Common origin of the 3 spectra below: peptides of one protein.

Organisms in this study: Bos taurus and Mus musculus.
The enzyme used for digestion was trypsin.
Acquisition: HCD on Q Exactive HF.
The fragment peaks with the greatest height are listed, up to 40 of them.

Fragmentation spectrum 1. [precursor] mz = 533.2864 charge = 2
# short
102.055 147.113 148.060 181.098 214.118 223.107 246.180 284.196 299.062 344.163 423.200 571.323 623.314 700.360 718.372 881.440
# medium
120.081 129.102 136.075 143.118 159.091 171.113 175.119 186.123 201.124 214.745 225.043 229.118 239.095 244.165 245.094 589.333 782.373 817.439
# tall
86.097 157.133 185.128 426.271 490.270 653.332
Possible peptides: {"LAVEYPM(ox)VK": 0.95, "LAVEYP(ox)MVK": 0.05}
The site of the modification is ambiguous.
Peak annotations for the leading candidate:
86.097  imm(L/I)
185.128  b2
490.270  y4
157.133  a2
426.271  y4-CH4SO
653.332  y5
201.124  internal-VE-CO
229.118  internal-VE
245.094  internal-PM(ox)
782.373  y6
817.439  y7-CH4SO
136.075  imm(Y)
589.333  y5-CH4SO
143.118  internal-AV-CO
129.102  y1-H2O
171.113  internal-AV
147.113  y1
102.055  imm(E)
344.163  internal-PM(ox)V
718.372  y6-CH4SO
881.440  y7
284.196  b3
246.180  y2

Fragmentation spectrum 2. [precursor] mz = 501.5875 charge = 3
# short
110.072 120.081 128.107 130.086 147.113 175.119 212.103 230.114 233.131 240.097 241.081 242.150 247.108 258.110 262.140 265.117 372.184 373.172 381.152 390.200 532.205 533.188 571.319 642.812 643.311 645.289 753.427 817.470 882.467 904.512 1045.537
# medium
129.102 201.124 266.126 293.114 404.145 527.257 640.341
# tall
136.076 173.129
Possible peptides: {"SIQEYELIHQDK": 0.99}
Peak annotations:
173.129  a2
136.076  imm(Y)
527.257  y4
201.124  b2
293.114  internal-EY
640.341  y5
129.102  y1-H2O
266.126  internal-HQ
753.427  y6
373.172  y3-NH3
110.072  imm(H)
147.113  y1
265.117  internal-EY-CO
390.200  y3
240.097  internal-QE-H2O
372.184  y3-H2O
643.311  y10-NH3^2
258.110  internal-QE
1045.537  y8
882.467  y7
130.086  y1-NH3
642.812  y10-H2O^2
262.140  y2
381.152  internal-HQD
230.114  internal-QE-CO
242.150  internal-IQ

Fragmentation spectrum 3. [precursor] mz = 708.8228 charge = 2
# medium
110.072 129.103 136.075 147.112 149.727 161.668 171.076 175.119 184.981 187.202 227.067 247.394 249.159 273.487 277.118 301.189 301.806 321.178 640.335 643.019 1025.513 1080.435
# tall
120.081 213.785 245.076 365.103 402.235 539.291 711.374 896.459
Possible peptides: {"EDFEGQATHTGPK": 0.99}
Peak annotations:
120.081  imm(F)
245.076  b2
896.459  y9
711.374  y7
402.235  y4
539.291  y5
640.335  y6
227.067  b2-H2O
277.118  internal-FE
1025.513  y10
147.112  y1
129.103  y1-H2O
110.072  imm(H)
301.189  y3

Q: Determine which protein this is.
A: Phosducin (Pdc, Q9QW08, Mus musculus).

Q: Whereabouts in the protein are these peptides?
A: EDFEGQATHTGPK (11-23), SIQEYELIHQDK (71-82), LAVEYPMVK (156-164).

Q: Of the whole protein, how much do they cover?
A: Coverage 14% (34/244 residues).